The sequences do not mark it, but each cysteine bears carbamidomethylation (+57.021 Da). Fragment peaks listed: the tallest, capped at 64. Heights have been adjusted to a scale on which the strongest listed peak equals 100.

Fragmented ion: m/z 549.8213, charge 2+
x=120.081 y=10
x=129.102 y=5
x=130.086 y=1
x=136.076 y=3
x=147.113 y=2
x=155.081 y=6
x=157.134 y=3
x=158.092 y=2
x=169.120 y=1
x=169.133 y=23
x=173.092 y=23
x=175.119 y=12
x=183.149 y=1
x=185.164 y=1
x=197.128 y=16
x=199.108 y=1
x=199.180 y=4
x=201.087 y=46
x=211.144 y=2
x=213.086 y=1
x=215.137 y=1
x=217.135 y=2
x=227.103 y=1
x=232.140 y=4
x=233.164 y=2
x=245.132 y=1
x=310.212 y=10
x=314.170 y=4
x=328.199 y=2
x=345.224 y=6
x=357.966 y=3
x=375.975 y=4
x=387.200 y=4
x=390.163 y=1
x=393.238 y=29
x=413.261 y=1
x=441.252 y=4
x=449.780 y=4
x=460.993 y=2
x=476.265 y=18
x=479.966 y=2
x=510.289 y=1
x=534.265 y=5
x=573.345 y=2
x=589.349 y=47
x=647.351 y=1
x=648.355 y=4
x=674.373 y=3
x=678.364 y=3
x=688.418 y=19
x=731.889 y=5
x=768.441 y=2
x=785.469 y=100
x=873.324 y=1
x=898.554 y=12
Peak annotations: 175.119 -> y1 +R; 232.140 -> y2 +G; 345.224 -> y3 +L; 476.265 -> y4 +M; 589.349 -> y5 +L; 688.418 -> y6 +V; 785.469 -> y7 +P; 393.238 -> y7^2; 898.554 -> y8 +L; 449.780 -> y8^2; 201.087 -> b2 +AE; 314.170 -> b3 +L; 510.289 -> b5 +PV; 158.092 -> y1-NH3; 328.199 -> y3-NH3; 768.441 -> y7-NH3; 173.092 -> a2; 169.133 -> int PV-CO; 183.149 -> int LP-CO; 197.128 -> int PV; 211.144 -> int LP; 217.135 -> int LM-CO; 245.132 -> int LM; 310.212 -> int LPV; 441.252 -> int PVLM
Top hit: AELPVLMLGR, 99%
Modified residues: none; Explained intensity: 82%; Taxon: Homo sapiens; Neutral mass: 1097.628 Da; Residues the ladder does not order: A1-E2

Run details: Taxonomy: Homo sapiens. Fragmented using HCD.